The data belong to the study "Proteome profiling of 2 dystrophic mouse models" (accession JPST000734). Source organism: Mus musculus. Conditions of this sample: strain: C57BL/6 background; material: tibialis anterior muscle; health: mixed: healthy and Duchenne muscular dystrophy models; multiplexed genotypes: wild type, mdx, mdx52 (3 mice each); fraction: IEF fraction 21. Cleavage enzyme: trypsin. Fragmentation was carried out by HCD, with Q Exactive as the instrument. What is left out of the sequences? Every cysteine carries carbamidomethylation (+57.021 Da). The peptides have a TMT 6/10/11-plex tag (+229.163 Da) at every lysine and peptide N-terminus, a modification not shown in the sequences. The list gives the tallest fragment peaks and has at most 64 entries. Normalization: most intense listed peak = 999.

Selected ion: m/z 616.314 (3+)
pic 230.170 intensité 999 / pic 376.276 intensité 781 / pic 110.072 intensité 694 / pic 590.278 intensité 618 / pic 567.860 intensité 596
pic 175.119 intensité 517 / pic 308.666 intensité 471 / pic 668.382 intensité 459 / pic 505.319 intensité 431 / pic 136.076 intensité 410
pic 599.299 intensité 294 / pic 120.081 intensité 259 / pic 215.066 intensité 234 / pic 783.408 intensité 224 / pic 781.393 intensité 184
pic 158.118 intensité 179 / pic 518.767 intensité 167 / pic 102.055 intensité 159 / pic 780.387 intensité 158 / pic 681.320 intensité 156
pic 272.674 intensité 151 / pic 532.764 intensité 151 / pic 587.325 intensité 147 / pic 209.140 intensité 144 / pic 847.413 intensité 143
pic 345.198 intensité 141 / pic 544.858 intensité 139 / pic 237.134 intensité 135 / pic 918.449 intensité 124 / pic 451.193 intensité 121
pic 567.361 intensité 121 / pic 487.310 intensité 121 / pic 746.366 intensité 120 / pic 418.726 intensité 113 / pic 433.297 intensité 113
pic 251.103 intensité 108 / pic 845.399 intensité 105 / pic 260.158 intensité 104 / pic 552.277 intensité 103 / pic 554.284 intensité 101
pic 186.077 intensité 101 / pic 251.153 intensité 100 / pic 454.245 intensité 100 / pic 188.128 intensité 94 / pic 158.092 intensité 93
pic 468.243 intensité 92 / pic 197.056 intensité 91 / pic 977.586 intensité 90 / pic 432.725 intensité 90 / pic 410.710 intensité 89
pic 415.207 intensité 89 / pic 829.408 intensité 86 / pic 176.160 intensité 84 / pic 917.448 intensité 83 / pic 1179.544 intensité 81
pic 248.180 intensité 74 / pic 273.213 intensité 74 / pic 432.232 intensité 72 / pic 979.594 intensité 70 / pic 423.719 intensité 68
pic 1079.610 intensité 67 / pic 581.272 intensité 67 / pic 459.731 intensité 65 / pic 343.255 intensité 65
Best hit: DRDFTAEDYEK [0.99]
Modified residues: only the fixed ones; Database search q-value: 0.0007; Organism: Mus musculus; Residues whose order the peaks leave open: F4-T5
Explained peaks: imm. E = 102.055 | imm. F = 120.081 | imm. Y = 136.076 | cleaved tag = 230.170 | b2++ = 251.153 | b3++ = 308.666 | b1 = 345.198 | y1 = 376.276 | b5-H2O++ = 423.719 | b5++ = 432.725 | b6-NH3++ = 459.731 | b6++ = 468.243 | y2-H2O = 487.310 | y2 = 505.319 | b7++ = 532.764 | b8-H2O++ = 581.272 | b8++ = 590.278 | b3-NH3 = 599.299 | y3 = 668.382 | b4-NH3 = 746.366 | y4 = 783.408 | b5-NH3 = 847.413 | b6-NH3 = 918.449 | b8 = 1179.544